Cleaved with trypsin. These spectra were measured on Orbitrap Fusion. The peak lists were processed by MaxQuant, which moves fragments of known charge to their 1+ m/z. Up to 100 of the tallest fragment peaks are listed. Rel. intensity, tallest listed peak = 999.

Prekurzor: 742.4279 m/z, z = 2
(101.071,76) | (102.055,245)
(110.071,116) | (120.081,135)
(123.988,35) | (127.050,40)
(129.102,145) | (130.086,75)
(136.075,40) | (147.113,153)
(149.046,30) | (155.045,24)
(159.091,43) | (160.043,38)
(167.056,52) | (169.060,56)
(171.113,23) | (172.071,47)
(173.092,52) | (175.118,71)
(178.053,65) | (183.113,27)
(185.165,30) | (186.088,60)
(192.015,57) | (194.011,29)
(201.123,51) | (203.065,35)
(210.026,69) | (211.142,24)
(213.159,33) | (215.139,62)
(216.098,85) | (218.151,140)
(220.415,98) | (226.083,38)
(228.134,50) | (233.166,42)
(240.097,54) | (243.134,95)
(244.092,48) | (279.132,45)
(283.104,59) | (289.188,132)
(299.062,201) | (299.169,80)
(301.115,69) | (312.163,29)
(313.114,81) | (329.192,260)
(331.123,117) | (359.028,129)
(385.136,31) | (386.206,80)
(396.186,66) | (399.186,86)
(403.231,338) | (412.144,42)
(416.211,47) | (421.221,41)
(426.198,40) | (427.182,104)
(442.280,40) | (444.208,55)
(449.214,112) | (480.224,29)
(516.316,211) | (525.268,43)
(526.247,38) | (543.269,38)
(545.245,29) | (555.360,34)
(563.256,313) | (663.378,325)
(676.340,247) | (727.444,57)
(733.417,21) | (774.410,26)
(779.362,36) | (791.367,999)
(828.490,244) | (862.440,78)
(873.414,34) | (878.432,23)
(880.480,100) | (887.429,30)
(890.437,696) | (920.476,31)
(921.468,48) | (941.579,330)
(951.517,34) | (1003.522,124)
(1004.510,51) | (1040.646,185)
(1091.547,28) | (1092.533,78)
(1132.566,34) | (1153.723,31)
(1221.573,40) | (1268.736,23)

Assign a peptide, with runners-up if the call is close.
QSDIVITTALIPGR
Chance of being right: 0.99

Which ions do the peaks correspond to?
y1 (175.118); y3 (329.192); y4 (442.280); y5 (555.360); y7 (727.444); y8 (828.490); y9 (941.579); y10 (1040.646); y11 (1153.723); y12 (1268.736); b2 (216.098); b3 (331.123); b4 (444.208); b5 (543.269); y3-NH3 (312.163); b3-H2O (313.114); b4-H2O (426.198); b4-NH3 (427.182); b5-H2O (525.268); b5-NH3 (526.247); a1 (101.071); a4 (416.211); precursor-H2O^2 (733.417)

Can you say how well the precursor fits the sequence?
Calc. m/z 742.4276, error +0.4 ppm.

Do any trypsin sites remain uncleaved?
None.